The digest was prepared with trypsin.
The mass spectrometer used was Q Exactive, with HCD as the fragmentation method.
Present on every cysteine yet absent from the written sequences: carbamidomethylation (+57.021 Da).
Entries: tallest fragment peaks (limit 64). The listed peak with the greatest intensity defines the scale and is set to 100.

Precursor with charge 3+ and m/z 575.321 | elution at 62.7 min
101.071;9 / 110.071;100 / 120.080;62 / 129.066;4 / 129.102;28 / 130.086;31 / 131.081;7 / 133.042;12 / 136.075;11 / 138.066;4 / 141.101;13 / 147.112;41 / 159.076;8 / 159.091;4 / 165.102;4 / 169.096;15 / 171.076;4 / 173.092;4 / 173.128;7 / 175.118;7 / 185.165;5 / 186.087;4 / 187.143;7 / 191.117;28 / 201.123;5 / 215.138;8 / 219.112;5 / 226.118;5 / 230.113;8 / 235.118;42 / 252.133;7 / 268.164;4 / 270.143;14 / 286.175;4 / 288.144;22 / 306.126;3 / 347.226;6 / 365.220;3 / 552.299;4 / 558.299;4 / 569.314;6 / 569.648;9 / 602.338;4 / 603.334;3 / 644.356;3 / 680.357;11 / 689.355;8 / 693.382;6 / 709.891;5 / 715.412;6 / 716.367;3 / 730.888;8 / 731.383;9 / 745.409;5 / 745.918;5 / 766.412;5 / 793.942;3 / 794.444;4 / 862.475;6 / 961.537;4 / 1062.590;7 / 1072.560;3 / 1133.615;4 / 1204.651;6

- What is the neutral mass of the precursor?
  In daltons, 1722.941, from (m/z − 1.00728) × 3.

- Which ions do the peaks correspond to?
  y1+ 147.112, y3+ 347.226, y6+ 715.412, y8+ 961.537, y9+ 1062.590, y10+ 1133.615, y11+ 1204.651, y13++ 709.891, y14++ 745.409, y15++ 793.942, b2+ 235.118, b9+ 862.475, b13++ 689.355, y1-H2O+ 129.102, y1-NH3+ 130.086, y10-H2O++ 558.299, b3-H2O+ 288.144, b7-H2O+ 644.356, b13-H2O++ 680.357, b14-H2O++ 730.888, b14-NH3++ 731.383, precursor-H2O+++ 569.314, precursor-NH3+++ 569.648, internal PA-CO 141.101, internal PA 169.096, internal AT 173.092, internal TV-CO 173.128, internal TL-CO 187.143, internal TV 201.123, internal TL 215.138, internal PAT-H2O 252.133, internal ATL-H2O 268.164, internal PAT 270.143, internal ATL 286.175, imm(H) 110.071, imm(F) 120.080, y15++ iso1 794.444

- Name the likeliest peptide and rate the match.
  HPATLAATVFRPDTVK (99%)

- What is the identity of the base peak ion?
  The signal at m/z 110.071 is annotated imm(H): the immonium ion of histidine.

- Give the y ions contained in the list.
  y1, y3, y6, y8, y9, y10, y11, y13, y14 and y15.